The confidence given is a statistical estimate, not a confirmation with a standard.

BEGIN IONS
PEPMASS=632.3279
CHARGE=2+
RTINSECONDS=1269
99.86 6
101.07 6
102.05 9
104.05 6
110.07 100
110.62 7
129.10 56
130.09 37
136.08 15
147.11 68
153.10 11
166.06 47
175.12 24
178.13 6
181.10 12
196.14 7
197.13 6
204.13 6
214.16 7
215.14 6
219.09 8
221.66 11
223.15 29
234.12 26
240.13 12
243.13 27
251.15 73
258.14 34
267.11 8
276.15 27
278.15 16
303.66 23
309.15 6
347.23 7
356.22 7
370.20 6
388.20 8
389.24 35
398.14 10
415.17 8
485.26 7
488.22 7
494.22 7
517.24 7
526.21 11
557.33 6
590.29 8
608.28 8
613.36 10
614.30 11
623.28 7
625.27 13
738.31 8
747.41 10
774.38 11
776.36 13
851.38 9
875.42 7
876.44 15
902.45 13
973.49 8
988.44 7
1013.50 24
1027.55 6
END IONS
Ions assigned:
147.11	y1
276.15	y2
389.24	y3
747.41	y6
876.44	y7
1013.50	y8
251.15	b2
388.20	b3
517.24	b4
776.36	b6
875.42	b7
129.10	y1-18
130.09	y1-17
258.14	y2-18
370.20	b3-18
223.15	a2
215.14	int LE-28
243.13	int LE
267.11	int HE
488.22	int EMQV
526.21	int HEMQ
101.07	imm. Q
102.05	imm. E
104.05	imm. M
110.07	imm. H
Sequence: IHHEMQVLEK
Conf.: 99%
PTMs: none
Monoisotopic mass: 1262.6441 Da
Precursor mass error: -2.3 ppm
Cleavages seen: 7 of 9
Protein: Mediator of RNA polymerase II transcription subunit 4 (MED4, Q9NPJ6)
Position in protein: 89-98
Species: Homo sapiens
Precursor neutral mass: 1262.641 Da

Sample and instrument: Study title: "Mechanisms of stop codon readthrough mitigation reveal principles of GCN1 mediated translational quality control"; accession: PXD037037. Species in the dataset: Caenorhabditis elegans and Homo sapiens. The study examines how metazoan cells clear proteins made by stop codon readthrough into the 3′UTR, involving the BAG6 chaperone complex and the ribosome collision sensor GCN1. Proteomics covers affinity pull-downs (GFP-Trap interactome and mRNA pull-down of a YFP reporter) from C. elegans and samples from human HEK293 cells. The protease used was trypsin. MS/MS on Q Exactive HF, fragmentation by HCD.